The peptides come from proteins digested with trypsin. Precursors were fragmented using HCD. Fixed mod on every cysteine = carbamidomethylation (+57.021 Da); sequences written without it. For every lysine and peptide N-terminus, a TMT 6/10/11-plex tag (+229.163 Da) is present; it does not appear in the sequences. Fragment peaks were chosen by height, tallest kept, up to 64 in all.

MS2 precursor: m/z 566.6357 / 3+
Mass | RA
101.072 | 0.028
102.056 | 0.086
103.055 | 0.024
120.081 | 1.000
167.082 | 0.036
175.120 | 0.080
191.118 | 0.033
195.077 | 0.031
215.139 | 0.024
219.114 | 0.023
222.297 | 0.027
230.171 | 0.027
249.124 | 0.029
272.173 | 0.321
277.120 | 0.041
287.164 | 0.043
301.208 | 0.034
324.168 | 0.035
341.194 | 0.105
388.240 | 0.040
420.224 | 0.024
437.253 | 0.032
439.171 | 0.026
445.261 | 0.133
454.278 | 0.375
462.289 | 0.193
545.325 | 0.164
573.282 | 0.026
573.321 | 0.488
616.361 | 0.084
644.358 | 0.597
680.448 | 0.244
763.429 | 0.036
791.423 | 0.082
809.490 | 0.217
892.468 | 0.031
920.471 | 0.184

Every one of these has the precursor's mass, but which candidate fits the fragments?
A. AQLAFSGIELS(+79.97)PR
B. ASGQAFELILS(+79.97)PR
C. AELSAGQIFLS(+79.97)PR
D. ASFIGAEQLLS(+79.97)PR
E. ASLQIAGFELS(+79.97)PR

Option B, ASGQAFELILS(+79.97)PR.

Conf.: near certain
Peak labels: imm Q = 101.072; imm E = 102.056; imm F = 120.081; y1 = 175.120; internal AF-28 = 191.118; internal AF = 219.114; intact tag = 230.171; internal FE-28 = 249.124; y2 = 272.173; internal FE = 277.120; b1 = 301.208; y5-18^2+ = 324.168; y3-98 = 341.194; b2 = 388.240; y3 = 439.171; b3 = 445.261; y4-98 = 454.278; a4 = 545.325; b4 = 573.321; a5 = 616.361; b5 = 644.358; y6-98 = 680.448; a6 = 763.429; b6 = 791.423; y7-98 = 809.490; b7 = 920.471